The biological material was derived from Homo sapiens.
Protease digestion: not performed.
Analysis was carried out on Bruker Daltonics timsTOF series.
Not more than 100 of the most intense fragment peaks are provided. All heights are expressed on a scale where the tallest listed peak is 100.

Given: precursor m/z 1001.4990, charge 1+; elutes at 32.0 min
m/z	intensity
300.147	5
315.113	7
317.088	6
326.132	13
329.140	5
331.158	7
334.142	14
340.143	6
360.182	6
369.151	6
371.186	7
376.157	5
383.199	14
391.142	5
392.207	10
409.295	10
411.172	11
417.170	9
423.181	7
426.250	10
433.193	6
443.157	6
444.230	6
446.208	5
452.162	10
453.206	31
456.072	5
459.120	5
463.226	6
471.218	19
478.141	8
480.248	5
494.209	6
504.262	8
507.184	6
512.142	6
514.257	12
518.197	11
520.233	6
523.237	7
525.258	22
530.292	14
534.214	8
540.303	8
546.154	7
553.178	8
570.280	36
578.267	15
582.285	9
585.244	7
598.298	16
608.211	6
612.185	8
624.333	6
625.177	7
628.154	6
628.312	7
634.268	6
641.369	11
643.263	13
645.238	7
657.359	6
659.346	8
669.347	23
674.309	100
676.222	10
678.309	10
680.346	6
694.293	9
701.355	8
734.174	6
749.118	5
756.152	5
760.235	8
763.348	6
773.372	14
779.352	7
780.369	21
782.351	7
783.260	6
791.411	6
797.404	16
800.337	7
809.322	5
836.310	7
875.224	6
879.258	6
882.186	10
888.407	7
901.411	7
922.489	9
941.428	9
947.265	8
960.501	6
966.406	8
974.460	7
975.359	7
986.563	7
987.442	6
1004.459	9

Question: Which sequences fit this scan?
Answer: EAAAQVVQW, probability 99%

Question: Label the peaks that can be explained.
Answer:
453.206  b5-H2O
471.218  b5
514.257  y4-NH3
570.280  b6
659.346  y5
669.347  b7
797.404  b8

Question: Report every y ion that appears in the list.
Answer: y5.

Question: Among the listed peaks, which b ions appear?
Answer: b5, b6, b7 and b8.

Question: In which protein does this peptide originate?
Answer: Elongation factor 1-gamma (EEF1G, P26641), residues 90 to 98.